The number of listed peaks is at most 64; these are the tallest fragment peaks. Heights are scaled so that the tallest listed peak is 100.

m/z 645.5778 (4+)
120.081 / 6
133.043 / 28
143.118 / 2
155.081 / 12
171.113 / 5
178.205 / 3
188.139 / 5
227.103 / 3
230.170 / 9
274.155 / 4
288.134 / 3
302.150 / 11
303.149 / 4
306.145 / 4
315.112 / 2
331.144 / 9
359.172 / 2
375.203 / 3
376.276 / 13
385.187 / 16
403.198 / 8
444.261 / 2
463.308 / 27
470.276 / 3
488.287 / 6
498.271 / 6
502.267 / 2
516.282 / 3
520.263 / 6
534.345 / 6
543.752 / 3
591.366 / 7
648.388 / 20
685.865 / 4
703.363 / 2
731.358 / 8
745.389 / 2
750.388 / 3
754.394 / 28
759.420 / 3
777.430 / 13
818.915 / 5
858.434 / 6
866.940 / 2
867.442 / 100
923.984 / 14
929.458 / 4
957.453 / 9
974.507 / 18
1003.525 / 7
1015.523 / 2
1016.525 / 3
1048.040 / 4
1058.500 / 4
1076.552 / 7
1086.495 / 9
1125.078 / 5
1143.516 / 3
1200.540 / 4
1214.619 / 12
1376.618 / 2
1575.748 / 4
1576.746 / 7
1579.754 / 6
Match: LGC(cam)PGFTLPEHRPNPEEGGASK(tmt)
Certainty: very strong, 99%
Mods: carbamidomethylation on C3 and a TMT 6/10/11-plex tag on K22; Matched intensity: 81%; Source protein: Glutamate--cysteine ligase catalytic subunit (Gclc, P97494); Position in protein: 150-171; Taxon: Mus musculus; Order not shown by the fragments: L1-G2, P13-N14, P15-E16
Fragment matches: y1+ 376.276, y2+ 463.308, y3+ 534.345, y4+ 591.366, y5+ 648.388, y6+ 777.430, y8+ 1003.525, y8++ 502.267, y10+ 1214.619, y11++ 685.865, y12++ 754.394, y13++ 818.915, y14++ 867.442, y15++ 923.984, y16++ 974.507, y17++ 1048.040, y18++ 1076.552, y19++ 1125.078, y19+++ 750.388, b2+ 171.113, b3+ 331.144, y6-H2O+ 759.420, y12-H2O++ 745.389, y14-H2O++ 858.434, b17-H2O++ 957.453, a2+ 143.118, a3+ 303.149, int. PG 155.081, int. PE 227.103, int. GFT-H2O 288.134, int. PGF 302.150, int. GFT 306.145, int. GC(cam)P 315.112, int. PGFT 403.198, int. PGFTL 516.282, int. PEHR 520.263, int. PEHRPN 731.358, imm. F 120.081, imm. C(cam) 133.043, cleaved tag 230.170

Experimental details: The material is from Mus musculus. Sample details: run type: fraction series; material: liver; genotype: Hlcs floxed; time: 24 h fasted; tmt mix: eGFP-injected control and iCre-injected Hlcs liver knockout; fraction: 17. Digestion: trypsin. The measurements used Orbitrap Fusion Lumos as the mass spectrometer and HCD for fragmentation.